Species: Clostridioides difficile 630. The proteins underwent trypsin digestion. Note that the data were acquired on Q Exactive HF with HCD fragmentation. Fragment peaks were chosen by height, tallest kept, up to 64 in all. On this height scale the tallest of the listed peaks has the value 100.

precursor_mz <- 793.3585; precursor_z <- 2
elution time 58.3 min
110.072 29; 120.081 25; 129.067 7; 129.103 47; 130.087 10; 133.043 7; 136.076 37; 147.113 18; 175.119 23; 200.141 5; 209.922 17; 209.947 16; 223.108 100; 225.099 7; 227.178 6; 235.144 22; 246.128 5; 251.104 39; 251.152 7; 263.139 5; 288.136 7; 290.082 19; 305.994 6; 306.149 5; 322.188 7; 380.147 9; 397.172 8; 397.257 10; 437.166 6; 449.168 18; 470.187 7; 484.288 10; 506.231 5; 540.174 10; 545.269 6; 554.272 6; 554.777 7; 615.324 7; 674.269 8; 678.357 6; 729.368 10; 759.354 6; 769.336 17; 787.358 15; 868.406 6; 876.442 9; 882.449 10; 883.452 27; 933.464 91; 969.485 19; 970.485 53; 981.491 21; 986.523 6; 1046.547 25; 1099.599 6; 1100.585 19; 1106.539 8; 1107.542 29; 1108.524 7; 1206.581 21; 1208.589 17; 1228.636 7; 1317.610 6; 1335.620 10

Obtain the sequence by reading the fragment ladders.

Neutral mass 1584.702 Da (precursor m/z 793.3585, 2+).

y series | from C-terminus | start H2O + H+ (19.018):
y1 147.113: +128.095 = K
y3 397.257: +250.144 = a gap (could be H + L/I, in either order)
y4 484.288: +87.031 = S
y5 615.324: +131.036 = M
y6 729.368: +114.044 = N
y7 876.442: +147.074 = F
y8 933.464: +57.022 = G
y9 1046.547: +113.083 = L/I
y10 1206.581: +160.034 = C(+57.02)
y11 1335.620: +129.039 = E
Difference between MH+ and the last y ion: 250.09 = a gap (could be S + Y, in either order)

The b ladder begins at 1.007 (a proton) and is read from the N-terminus:
b2 251.104: +250.097 = a gap (could be S + Y, in either order)
b3 380.147: +129.043 = E
b4 540.174: +160.027 = C(+57.02)

Together the steps give <gap 250.097>EC(+57.02)LGFNMS<gap 250.144>K, with each open stretch written as its mass. I and L are not distinguished.

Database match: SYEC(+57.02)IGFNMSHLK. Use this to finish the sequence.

250.097: SY, 250.095 by calculation
250.144: HL, 250.143 by calculation
The whole peptide comes to 1584.706 Da, against 1584.702 measured.

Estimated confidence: 99%
Interpreted peaks:
* 223.108 = a2
* 933.464 = y8
* 129.103 = y1-H2O
* 251.104 = b2
* 136.076 = imm Y
* 110.072 = imm H
* 120.081 = imm F
* 1046.547 = y9
* 1206.581 = y10
* 290.082 = internal EC(+57.02)
* 147.113 = y1
* 729.368 = y6
* 397.257 = y3
* 130.087 = y1-NH3
* 540.174 = b4
* 484.288 = y4
* 1335.620 = y11
* 380.147 = b3
* 876.442 = y7
* 133.043 = imm C(cam)
* 251.152 = internal HL
* 225.099 = internal SH
* 615.324 = y5
* 1317.610 = y11-H2O